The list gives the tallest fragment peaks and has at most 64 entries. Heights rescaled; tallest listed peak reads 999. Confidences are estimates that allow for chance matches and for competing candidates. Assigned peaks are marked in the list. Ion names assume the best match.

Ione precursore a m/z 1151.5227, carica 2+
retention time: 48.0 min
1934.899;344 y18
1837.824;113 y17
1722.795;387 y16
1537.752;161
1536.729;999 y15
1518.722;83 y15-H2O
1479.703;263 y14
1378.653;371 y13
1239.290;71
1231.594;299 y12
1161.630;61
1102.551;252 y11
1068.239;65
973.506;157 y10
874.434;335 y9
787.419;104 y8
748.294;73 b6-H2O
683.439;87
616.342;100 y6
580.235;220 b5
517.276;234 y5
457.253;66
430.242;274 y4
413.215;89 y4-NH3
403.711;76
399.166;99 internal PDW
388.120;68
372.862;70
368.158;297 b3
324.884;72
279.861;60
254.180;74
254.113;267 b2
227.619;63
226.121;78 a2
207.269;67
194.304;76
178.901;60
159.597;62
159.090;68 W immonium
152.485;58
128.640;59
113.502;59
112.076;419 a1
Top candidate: (+42.01)-PNNPDWGTFEEVSGNVSPGTR
Confidence: 99%
Modified residues: acetylation on the N-terminus
Elemental formula: C99H144N28O36
Calculated mass: 2301.0298 Da
Backbone bonds with an ion: 15 of 20
Organism: Homo sapiens
Stretches of unproven order: P1-N2, G14-N15, P18-R21

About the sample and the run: The sample was obtained from Homo sapiens. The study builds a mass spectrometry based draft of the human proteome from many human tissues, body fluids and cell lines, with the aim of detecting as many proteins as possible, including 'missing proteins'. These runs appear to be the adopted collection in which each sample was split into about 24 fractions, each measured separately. Protease: trypsin. Fragmentation: HCD.